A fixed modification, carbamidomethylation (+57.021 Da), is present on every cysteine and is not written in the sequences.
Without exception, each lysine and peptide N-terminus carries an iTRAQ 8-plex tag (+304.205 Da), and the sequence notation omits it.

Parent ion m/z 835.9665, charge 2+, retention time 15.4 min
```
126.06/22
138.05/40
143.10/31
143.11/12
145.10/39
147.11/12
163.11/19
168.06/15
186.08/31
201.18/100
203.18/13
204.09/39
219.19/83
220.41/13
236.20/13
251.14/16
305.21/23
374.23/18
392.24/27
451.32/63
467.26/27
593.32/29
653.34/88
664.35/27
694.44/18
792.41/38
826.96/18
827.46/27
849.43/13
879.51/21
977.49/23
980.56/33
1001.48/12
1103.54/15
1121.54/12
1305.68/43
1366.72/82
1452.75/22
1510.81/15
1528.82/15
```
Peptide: SSNAQGQGSVK
Confidence: near certain
Mods: only the fixed ones
Error: -1.4 ppm
Cleavages seen: 8 of 10
Neutral mass: 1669.918 Da
Residues whose order the peaks leave open: S2-N3, G8-S9
Explained peaks:
* 392.24 = b(1)
* 451.32 = y(1)
* 593.32 = b(3)
* 664.35 = b(4)
* 694.44 = y(4)
* 792.41 = b(5)
* 826.96 = p-H2O^2
* 827.46 = p-H2O^2 M+1
* 849.43 = b(6)
* 879.51 = y(6)
* 977.49 = b(7)
* 1103.54 = b(9)-H2O
* 1121.54 = b(9)

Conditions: This sample is of Penaeus vannamei origin. Recorded for this sample: material: hepatopancreas; treatment: white spot syndrome virus infection; time: 12 h post infection. Enzyme: trypsin. The data come from Q Exactive HF.